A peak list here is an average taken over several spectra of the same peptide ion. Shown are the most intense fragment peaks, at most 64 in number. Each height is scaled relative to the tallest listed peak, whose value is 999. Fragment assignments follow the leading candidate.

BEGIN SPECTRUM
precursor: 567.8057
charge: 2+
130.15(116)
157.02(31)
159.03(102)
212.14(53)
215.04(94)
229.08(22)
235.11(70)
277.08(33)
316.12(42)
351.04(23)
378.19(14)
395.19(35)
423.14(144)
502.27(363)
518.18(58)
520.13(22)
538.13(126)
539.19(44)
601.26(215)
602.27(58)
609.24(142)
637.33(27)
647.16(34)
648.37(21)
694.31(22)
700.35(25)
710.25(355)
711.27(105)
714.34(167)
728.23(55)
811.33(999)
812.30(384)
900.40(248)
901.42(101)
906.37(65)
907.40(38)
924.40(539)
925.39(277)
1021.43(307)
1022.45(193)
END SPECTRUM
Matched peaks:
y3 +EFK: 423.14
y4 +D: 538.13
y5 +A: 609.24
y6 +T: 710.25
y7 +T: 811.33
y8 +L: 924.40
y9 +P: 1021.43
y2-NH3: 277.08
y4-H2O: 520.13
y8-H2O: 906.37
y9-H2O^2+: 502.27
b7-H2O: 694.31
y4 isotope: 539.19
y6 isotope: 711.27
y7 isotope: 812.30
y8 isotope: 925.39
y9 isotope: 1022.45
ID: IPLTTADEFK (very strong, 99%)
PTMs: none
Calculated monoisotopic mass: 1133.5968 Da
Matched intensity: 71%
Order not fixed by the main ion series: E8-K10

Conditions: The material is from Zea mays. Fragmentation was done with HCD. Low-resolution MS/MS; allow 0.5 m/z on fragment masses.